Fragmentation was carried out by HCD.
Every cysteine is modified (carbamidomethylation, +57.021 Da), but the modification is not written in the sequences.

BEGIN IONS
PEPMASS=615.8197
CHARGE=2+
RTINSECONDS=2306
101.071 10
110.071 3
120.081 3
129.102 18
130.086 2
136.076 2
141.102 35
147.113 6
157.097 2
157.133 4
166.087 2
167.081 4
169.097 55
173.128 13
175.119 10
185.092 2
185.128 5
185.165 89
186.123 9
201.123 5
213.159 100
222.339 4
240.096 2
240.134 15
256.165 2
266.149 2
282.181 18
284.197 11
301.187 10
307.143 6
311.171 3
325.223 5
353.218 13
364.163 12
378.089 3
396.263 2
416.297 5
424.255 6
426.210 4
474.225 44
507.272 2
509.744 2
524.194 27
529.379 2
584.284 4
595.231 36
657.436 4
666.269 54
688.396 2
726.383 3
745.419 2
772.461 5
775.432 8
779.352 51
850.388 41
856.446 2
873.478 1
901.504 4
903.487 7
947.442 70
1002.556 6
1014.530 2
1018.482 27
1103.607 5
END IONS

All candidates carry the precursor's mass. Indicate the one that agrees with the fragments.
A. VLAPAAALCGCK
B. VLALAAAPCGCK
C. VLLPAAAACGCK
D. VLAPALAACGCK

Answer D: VLAPALAACGCK.

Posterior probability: 99%
Identified fragments:
147.113 → y1
307.143 → y2
364.163 → y3
524.194 → y4
595.231 → y5
666.269 → y6
779.352 → y7
850.388 → y8
947.442 → y9
474.225 → y9^2
1018.482 → y10
509.744 → y10^2
213.159 → b2
284.197 → b3
129.102 → y1-H2O
130.086 → y1-NH3
185.165 → a2
141.102 → int AP-CO
157.133 → int LA-CO
169.097 → int AP
185.128 → int LA
240.134 → int APA
256.165 → int ALA
282.181 → int LAP
353.218 → int LAPA
378.089 → int CGC
424.255 → int PALAA
584.284 → int PALAAC